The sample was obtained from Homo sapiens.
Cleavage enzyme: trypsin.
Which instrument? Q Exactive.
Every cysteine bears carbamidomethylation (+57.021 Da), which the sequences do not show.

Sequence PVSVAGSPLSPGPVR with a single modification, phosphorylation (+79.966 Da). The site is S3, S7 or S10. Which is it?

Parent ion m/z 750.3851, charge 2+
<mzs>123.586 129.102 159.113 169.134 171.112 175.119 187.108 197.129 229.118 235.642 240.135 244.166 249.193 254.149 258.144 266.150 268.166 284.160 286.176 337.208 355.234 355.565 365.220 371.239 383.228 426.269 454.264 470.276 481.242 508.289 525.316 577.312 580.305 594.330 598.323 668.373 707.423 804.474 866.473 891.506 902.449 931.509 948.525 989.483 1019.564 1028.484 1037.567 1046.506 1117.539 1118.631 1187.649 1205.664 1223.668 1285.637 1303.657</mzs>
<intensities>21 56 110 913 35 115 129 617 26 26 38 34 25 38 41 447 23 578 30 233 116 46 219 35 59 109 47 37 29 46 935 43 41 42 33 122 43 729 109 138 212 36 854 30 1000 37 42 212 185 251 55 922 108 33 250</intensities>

Modified at S10: PVSVAGSPLS[+79.9663]PGPVR. It is S10, and not S7, that fits b(7) at 598.323 and y(8) at 902.449. On the basis of b(3) at 284.160, y(8) at 902.449 and y(10) at 1046.506, the site that fits is S10, not S3.

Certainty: 0.99
Matched peaks:
y(1) 175.119
y(3) 371.239
y(5) 525.316
y(8) 902.449
y(9) 989.483
y(10) 1046.506
y(11) 1117.539
b(2) 197.129
b(3) 284.160
b(4) 383.228
b(5) 454.264
b(7) 598.323
y(5)-NH3 508.289
y(6)-H3PO4 594.330
y(7)-H3PO4 707.423
y(8)-H3PO4 804.474
y(9)-H3PO4 891.506
y(10)-H3PO4 948.525
y(10)-H2O 1028.484
y(11)-H3PO4 1019.564
y(12)-H3PO4 1118.631
y(13)-H3PO4 1205.664
y(13)-H2O 1285.637
b(3)-H2O 266.150
b(4)-H2O 365.220
b(7)-H2O 580.305
a(2) 169.134
a(4) 355.234
a(5) 426.269
VS-CO internal 159.113
VA internal 171.112
VS internal 187.108
SVA-H2O internal 240.135
GPV internal 254.149
SVA internal 258.144
VSV-H2O internal 268.166
VSV internal 286.176